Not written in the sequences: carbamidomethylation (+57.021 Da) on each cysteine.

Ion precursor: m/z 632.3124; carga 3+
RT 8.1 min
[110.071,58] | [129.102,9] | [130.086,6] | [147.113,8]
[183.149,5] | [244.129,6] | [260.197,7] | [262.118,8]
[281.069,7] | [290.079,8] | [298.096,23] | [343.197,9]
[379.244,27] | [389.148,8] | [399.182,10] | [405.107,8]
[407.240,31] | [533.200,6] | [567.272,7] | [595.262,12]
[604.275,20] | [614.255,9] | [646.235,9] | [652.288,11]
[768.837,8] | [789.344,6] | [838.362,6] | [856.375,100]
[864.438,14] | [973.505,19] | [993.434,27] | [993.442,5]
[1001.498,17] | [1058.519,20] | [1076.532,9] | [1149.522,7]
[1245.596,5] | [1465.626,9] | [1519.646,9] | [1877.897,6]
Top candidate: CHTLQSMNNHLEAVLK - fairly high
Chemical formula: C79H131N25O25S2
Cleavages seen: 5 of 15
Order not fixed by the main ion series: C1-H2, T3-E12
Peak assignments:
imm H	110.071
y1-H2O	129.102
y1-NH3	130.086
y1	147.113
y2	260.197
b2	298.096
internal TLQ	343.197
b13++	768.837
b12	1465.626
b13-NH3	1519.646

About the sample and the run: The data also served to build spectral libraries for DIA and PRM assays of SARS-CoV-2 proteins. Cleaved with trypsin. Instrument: Orbitrap Fusion Lumos.